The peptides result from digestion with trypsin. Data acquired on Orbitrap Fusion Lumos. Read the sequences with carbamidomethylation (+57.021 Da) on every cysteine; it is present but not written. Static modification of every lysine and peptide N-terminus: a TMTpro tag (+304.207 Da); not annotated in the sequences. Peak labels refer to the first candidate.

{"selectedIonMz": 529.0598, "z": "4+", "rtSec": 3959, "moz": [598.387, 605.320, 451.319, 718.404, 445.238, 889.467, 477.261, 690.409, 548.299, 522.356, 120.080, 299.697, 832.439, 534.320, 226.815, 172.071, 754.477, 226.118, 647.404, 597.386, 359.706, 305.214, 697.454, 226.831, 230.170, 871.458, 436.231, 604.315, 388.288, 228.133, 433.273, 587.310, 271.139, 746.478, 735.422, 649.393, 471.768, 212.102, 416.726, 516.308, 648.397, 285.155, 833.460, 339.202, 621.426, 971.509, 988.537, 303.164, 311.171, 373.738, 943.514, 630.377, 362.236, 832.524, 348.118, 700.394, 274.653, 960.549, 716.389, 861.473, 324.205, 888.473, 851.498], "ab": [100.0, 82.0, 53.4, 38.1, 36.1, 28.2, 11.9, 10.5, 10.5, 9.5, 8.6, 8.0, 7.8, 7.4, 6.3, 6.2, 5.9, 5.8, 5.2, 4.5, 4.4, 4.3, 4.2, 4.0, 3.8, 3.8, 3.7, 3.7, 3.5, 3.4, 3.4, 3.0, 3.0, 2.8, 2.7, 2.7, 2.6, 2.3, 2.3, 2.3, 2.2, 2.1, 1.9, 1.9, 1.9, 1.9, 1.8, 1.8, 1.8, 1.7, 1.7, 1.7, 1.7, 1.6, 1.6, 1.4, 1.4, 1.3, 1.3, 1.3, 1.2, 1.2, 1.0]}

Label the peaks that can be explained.
| m/z | ion |
|---|---|
| 451.319 | y1+ |
| 522.356 | y2+ |
| 621.426 | y3+ |
| 832.524 | y5+ |
| 433.273 | b1+ |
| 534.320 | b2+ |
| 647.404 | b3+ |
| 746.478 | b4+ |
| 516.308 | b2-H2O+ |
| 630.377 | b3-NH3+ |
| 305.214 | intact tag |

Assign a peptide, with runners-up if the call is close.
QTIVVDYSAPNVAK
Conf.: 0.99
Alternative assignments: n/a

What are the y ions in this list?
y1, y2, y3 and y5.

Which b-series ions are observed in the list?
b1, b2, b3 and b4.

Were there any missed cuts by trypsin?
No.